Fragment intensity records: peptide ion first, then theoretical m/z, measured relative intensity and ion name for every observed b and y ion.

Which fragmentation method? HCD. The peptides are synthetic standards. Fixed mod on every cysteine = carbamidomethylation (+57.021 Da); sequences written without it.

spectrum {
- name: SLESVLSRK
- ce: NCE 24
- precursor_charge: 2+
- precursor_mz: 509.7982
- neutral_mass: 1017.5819
Peak m/z, rel. int., ion
147.113, 0.080, y1
201.123, 0.750, b2
303.214, 0.050, y2
330.166, 0.260, b3
345.219, 0.090, y6 2+
390.246, 0.270, y3
409.740, 0.820, y7 2+
417.198, 0.130, b4
466.282, 0.160, y8 2+
503.330, 0.800, y4
516.266, 0.080, b5
602.398, 0.290, y5
629.350, 0.020, b6
689.430, 0.940, y6
716.383, 0.010, b7
818.473, 1.000, y7
872.484, 0.120, b8
}

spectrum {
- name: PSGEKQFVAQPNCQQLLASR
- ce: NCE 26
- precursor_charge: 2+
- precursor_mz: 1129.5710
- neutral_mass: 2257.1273
Peak m/z, rel. int., ion
262.151, 0.067, y2
333.188, 0.133, y3
446.272, 0.100, y4
499.251, 0.167, b5
627.310, 0.133, b6
774.378, 0.233, b7
873.446, 0.400, b8
944.484, 0.500, b9
1037.529, 0.100, y18 2+
1072.542, 0.833, b10
1081.045, 0.100, y19 2+
1186.600, 1.000, y10
1314.658, 0.233, y11
1385.695, 0.367, y12
1484.764, 0.133, y13
1631.832, 0.067, y14
}

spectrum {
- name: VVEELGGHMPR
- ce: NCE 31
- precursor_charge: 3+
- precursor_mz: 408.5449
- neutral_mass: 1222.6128
Peak m/z, rel. int., ion
175.119, 0.120, y1
199.144, 0.170, b2
270.639, 0.190, y4 2+
272.172, 0.460, y2
299.150, 0.100, y5 2+
327.661, 0.330, y6 2+
384.203, 0.340, y7 2+
403.212, 0.320, y3
448.724, 0.080, y8 2+
513.245, 0.120, y9 2+
540.271, 0.160, y4
562.779, 0.050, y10 2+
597.293, 0.230, y5
654.314, 1.000, y6
767.398, 0.450, y7
896.441, 0.220, y8
1025.483, 0.050, y9
}

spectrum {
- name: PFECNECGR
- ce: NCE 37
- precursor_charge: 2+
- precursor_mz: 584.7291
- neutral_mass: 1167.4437
Peak m/z, rel. int., ion
175.119, 0.850, y1
232.140, 0.050, y2
245.128, 0.830, b2
374.171, 0.100, b3
392.171, 0.270, y3
521.214, 0.130, y4
635.257, 0.250, y5
795.287, 0.680, y6
924.330, 1.000, y7
1071.398, 1.000, y8
}

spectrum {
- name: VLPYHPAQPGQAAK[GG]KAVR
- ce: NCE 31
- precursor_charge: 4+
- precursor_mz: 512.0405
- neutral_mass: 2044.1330
Peak m/z, rel. int., ion
175.119, 0.110, y1
213.160, 0.240, b2
274.187, 0.020, y2
345.224, 0.050, y3
358.232, 0.010, y5 2+
380.560, 0.050, y10 3+
393.751, 0.040, y6 2+
429.269, 0.050, y7 2+
473.319, 0.060, y4
479.276, 0.060, y13 3+
493.299, 0.020, y8 2+
521.809, 0.060, y9 2+
524.962, 0.330, y14 3+
570.336, 0.570, y10 2+
579.317, 0.050, y15 3+
611.667, 0.930, y16 3+
634.365, 0.050, y11 2+
649.362, 0.060, y17 3+
669.884, 0.060, y12 2+
715.457, 0.050, y5
718.410, 1.000, y13 2+
778.425, 0.050, b7
786.494, 0.080, y6
786.940, 0.120, y14 2+
857.532, 0.090, y7
868.471, 0.030, y15 2+
1139.664, 0.120, y10
}

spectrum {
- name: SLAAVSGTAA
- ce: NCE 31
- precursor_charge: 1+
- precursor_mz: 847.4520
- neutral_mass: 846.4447
Peak m/z, rel. int., ion
161.092, 0.030, y2
201.123, 0.170, b2
272.160, 0.660, b3
343.198, 1.000, b4
406.193, 0.060, y5
442.266, 0.230, b5
505.262, 0.080, y6
529.298, 0.060, b6
}